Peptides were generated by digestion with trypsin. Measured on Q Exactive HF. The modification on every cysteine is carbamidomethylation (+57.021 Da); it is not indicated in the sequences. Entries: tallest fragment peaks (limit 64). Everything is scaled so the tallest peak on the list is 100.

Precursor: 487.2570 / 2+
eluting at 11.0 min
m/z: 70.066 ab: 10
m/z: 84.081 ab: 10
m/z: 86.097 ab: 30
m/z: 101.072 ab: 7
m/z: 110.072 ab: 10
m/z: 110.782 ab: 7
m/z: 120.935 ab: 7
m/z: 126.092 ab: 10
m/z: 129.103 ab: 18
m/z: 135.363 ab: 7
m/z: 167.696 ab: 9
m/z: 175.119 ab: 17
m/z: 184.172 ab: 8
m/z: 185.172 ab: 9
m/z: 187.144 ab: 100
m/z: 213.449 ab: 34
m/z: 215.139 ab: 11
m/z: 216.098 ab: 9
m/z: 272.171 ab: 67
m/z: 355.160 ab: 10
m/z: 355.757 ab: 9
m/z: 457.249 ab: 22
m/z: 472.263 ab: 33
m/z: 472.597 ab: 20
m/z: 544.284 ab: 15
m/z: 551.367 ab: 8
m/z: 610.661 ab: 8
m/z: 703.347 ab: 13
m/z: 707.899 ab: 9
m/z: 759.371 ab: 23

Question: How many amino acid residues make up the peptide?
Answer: 9 residues long.

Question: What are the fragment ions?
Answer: {"immonium P": 70.066, "immonium L/I": 86.097, "immonium Q": 101.072, "y1": 175.119, "a2": 187.144, "b2": 215.139, "int. SQ": 216.098, "y4": 457.249, "y5": 544.284, "y7": 759.371}

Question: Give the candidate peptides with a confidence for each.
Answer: TLSQSPQGR (near certain)

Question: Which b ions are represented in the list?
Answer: b2.

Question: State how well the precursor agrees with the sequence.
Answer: +0.6 ppm, based on a calculated m/z of 487.2567.

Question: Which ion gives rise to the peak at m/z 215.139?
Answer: m/z 215.139 is labelled b2, which refers to the first 2 residues (TL), charge 1+.